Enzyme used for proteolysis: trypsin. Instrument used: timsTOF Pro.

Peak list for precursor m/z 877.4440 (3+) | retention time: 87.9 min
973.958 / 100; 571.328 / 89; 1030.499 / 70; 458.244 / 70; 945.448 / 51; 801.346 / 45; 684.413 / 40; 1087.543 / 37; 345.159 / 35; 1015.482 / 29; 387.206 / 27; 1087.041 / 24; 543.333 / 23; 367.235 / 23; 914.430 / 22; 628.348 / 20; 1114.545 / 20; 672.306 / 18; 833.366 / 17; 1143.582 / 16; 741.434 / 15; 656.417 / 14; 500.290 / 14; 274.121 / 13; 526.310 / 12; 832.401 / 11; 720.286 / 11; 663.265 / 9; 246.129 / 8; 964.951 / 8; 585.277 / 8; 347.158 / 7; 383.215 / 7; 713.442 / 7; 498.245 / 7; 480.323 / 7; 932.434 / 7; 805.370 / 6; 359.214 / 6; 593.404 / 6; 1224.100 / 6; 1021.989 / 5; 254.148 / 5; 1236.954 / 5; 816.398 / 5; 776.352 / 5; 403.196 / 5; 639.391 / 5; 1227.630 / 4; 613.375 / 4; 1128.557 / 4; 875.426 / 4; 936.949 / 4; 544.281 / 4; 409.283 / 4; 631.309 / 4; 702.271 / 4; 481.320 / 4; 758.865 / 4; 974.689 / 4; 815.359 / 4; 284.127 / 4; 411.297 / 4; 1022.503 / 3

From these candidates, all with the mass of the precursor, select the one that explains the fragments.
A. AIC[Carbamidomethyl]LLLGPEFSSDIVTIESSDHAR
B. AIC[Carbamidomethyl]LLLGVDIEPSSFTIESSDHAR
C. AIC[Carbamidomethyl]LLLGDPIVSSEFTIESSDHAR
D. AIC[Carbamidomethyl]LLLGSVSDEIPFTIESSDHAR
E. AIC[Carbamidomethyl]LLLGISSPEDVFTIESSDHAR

Option: A; peptide: AIC[Carbamidomethyl]LLLGPEFSSDIVTIESSDHAR. In terms of matched b and y ions, the counts are 21 for A, 17 for B, 17 for C, 17 for D and 18 for E.

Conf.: firm
Explained peaks: 973.958: y18^2+, 571.328: b5, 1030.499: y19^2+, 458.244: b4, 945.448: y17^2+, 801.346: y7, 684.413: b6, 1087.543: y20^2+ iso1, 345.159: b3, 1015.482: y9, 387.206: int(IC[Carbamidomethyl]L), 1087.041: y20^2+, 543.333: a5, 914.430: y8, 1114.545: y10, 672.306: y6, 1143.582: y21^2+, 741.434: b7, 656.417: a6, 500.290: int(IC[Carbamidomethyl]LL), 274.121: int(IC[Carbamidomethyl]), 832.401: y15^2+, 663.265: int(PEFSSD), 246.129: int(IC[Carbamidomethyl]-CO), 964.951: y18-H2O^2+, 585.277: y5, 383.215: y3, 713.442: a7, 498.245: y4, 1021.989: y19-NH3^2+, 1227.630: y11, 758.865: y14^2+, 284.127: int(GPE)